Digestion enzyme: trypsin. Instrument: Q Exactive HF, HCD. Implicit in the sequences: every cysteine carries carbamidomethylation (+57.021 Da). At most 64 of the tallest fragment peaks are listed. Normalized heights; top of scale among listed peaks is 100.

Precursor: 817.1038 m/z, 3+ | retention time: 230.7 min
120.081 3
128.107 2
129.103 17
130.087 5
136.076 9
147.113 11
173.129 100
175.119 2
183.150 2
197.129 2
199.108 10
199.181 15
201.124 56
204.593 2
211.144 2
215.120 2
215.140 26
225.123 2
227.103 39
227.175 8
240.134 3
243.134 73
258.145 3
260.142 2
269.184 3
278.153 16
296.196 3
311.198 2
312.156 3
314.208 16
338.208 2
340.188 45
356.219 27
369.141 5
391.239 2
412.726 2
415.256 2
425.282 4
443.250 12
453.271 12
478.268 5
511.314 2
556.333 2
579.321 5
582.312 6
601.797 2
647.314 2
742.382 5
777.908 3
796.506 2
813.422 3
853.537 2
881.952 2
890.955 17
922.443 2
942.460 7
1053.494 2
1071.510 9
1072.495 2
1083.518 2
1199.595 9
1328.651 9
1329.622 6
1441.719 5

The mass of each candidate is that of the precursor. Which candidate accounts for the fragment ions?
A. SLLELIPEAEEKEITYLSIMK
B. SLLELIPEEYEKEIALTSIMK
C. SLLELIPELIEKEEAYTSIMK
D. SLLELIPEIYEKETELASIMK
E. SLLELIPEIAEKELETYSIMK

The answer is C, SLLELIPELIEKEEAYTSIMK.

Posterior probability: 99%
Fragment ions: 129.103 y1-H2O | 130.087 y1-NH3 | 136.076 imm Y | 147.113 y1 | 173.129 a2 | 183.150 internal IP-CO | 199.108 internal PE-CO | 199.181 internal LL-CO | 201.124 b2 | 211.144 internal IP | 215.140 internal LE-CO | 225.123 internal LE-H2O | 227.103 internal PE | 227.175 internal LL | 240.134 internal EK-H2O | 243.134 internal LE | 258.145 internal EK | 260.142 y2-H2O | 278.153 y2 | 296.196 b3-H2O | 314.208 b3 | 338.208 internal LLE-H2O | 340.188 internal IPE | 356.219 internal LLE | 391.239 y3 | 415.256 a4 | 443.250 b4 | 453.271 internal ELIP | 478.268 y4 | 556.333 b5 | 579.321 y5 | 582.312 internal PELIE | 742.382 y6 | 777.908 y13++ | 813.422 y7 | 881.952 y15-H2O++ | 890.955 y15++ | 942.460 y8 | 1053.494 y9-H2O | 1071.510 y9 | 1199.595 y10 | 1328.651 y11 | 1441.719 y12